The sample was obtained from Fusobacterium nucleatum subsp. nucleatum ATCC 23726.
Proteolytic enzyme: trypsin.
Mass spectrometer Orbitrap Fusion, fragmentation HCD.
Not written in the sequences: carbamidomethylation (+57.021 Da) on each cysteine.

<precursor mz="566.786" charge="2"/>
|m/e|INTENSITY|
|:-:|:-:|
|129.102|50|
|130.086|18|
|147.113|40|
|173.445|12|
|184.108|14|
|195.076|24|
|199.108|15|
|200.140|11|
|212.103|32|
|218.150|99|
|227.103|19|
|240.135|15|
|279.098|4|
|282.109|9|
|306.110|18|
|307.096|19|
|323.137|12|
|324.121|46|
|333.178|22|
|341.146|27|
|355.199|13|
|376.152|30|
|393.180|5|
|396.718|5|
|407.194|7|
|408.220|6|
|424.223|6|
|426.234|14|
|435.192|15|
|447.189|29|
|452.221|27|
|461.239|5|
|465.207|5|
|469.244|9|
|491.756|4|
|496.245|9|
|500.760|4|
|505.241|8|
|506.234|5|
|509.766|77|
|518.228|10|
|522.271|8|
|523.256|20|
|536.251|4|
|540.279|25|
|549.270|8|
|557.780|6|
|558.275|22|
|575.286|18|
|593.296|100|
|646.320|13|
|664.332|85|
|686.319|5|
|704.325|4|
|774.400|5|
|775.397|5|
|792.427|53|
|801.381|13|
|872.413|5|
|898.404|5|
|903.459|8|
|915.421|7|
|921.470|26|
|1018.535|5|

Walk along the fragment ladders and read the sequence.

The precursor appears at m/z 566.786 with charge 2+; its neutral mass is 1131.557 Da.

y-ion series, C-terminus onward, starting at 19.018 (water plus a proton):
y1 147.113: +128.095 = K
y2 218.150: +71.037 = A
y3 333.178: +115.028 = D
y4 496.245: +163.067 = Y
y5 593.296: +97.051 = P
y6 664.332: +71.036 = A
y7 792.427: +128.095 = K
y8 921.470: +129.043 = E
Delta mass, final y ion to intact peptide (MH+): 211.09 = possibly N + P

b ions, from the N-terminus, starting at a proton (1.007):
b2 212.103: +211.096 = possibly N + P
b3 341.146: +129.043 = E
b4 469.244: +128.098 = K
b5 540.279: +71.035 = A
b? 915.421: +375.142 = a gap that this step does not resolve
The last b ion falls 199.13 short of MH+ minus water, which corresponds to possibly A + K

So far the sequence reads <211.096>EKAPYDAK, with masses in place of the unread parts.

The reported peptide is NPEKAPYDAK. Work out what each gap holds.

The gap of 211.096 is NP, calculated 211.096.
Its calculated mass is 1131.556 Da, and the precursor gives 1131.557.

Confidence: 99%
Identified fragments:
  129.102 y1-H2O
  130.086 y1-NH3
  147.113 y1
  184.108 a2
  195.076 b2-NH3
  199.108 internal PE-CO
  200.140 y2-H2O
  212.103 b2
  218.150 y2
  227.103 internal PE
  279.098 internal YD
  323.137 b3-H2O
  324.121 b3-NH3
  333.178 y3
  341.146 b3
  355.199 internal PEK
  376.152 internal PYD
  396.718 y7++
  426.234 internal PEKA
  447.189 internal APYD
  461.239 y8++
  469.244 b4
  496.245 y4
  500.760 y9-H2O++
  509.766 y9++
  522.271 b5-H2O
  523.256 b5-NH3
  540.279 b5
  557.780 p-H2O++
  558.275 p-NH3++
  575.286 y5-H2O
  593.296 y5
  646.320 y6-H2O
  664.332 y6
  775.397 y7-NH3
  792.427 y7
  898.404 b8-NH3
  903.459 y8-H2O
  915.421 b8
  921.470 y8